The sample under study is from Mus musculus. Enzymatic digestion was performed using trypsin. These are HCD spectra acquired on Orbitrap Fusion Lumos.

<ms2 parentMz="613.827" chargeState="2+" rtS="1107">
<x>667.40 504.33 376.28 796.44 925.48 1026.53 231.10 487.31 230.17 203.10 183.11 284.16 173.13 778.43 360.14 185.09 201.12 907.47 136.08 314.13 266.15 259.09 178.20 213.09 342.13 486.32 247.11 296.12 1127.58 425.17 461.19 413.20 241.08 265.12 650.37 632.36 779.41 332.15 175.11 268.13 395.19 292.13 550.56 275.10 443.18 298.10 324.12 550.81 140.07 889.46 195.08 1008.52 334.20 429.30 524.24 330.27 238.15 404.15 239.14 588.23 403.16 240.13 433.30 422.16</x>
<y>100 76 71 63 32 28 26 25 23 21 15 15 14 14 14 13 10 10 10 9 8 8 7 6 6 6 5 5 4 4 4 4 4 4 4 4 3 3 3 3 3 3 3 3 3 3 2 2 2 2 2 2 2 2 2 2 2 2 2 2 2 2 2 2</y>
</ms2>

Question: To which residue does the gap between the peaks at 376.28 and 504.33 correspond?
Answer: A difference of 128.05 is observed; it matches glutamine (Q), residue mass 128.06.

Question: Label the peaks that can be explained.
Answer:
  667.40 y3
  504.33 y2
  376.28 y1
  796.44 y4
  925.48 y5
  1026.53 y6
  231.10 int. TE
  487.31 y2-17
  230.17 intact tag
  203.10 int. TT
  183.11 b2-18
  284.16 b3-18
  173.13 a2
  778.43 y4-18
  360.14 int. TEE
  185.09 int. TT-18
  201.12 b2
  907.47 y5-18
  136.08 immonium Y
  314.13 int. TTE-18
  259.09 int. EE
  213.09 int. TE-18
  342.13 int. TEE-18
  486.32 y2-18
  1127.58 y7
  461.19 int. TTEE
  413.20 b4-18
  241.08 int. EE-18
  650.37 y3-17
  779.41 y4-17
  332.15 int. TTE
  175.11 int. TT-28
  292.13 int. YQ
  1008.52 y6-18
  404.15 int. EEY-18
  422.16 int. EEY

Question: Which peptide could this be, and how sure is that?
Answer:
#1 VTTEEYQK(+229.16)	99%

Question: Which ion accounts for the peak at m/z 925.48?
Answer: The ion y5 gives the peak at m/z 925.48; it corresponds to the last 5 residues (EEYQK), charge 1+.